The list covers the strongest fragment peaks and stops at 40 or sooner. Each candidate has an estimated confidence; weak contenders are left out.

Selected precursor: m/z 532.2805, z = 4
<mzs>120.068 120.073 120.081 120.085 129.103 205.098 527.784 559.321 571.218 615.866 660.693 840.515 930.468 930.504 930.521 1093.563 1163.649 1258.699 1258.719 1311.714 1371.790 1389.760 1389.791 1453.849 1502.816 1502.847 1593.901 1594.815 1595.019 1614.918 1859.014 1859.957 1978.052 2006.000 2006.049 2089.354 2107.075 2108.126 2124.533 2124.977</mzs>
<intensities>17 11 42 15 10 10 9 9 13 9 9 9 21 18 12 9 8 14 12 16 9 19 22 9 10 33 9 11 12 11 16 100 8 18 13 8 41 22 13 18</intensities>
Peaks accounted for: 120.068 is y1 +T; 1258.699 is b10; 1389.760 is b11 +M; 1502.816 is b12 +I; 1859.957 is b16; 930.468 is b16^2; 1371.790 is b11-18; 527.784 is precursor-18^4; 120.081 is Imm-F
Top hit: SKFHRVIKDFMIQGGDFT
Reliability: high, 90%
Modified residues: none; Calculated mass: 2125.0779 Da; Error: +7.1 ppm; Cleavages seen: 5 of 17

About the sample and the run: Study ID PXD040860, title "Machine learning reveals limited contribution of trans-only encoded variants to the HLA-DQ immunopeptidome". The origin of the sample is Homo sapiens. The sample: run type: fraction series; strain: IHW09063; material: HLA-homozygous B lymphoblastoid cells; medium: RPMI with 15% fetal bovine serum and sodium pyruvate; extract: HLA-DQ-bound peptides (SPVL3 antibody affinity eluate); fraction: RP-HPLC fraction 23. Digestion protocol: none (no protease). MS used: TripleTOF 5600.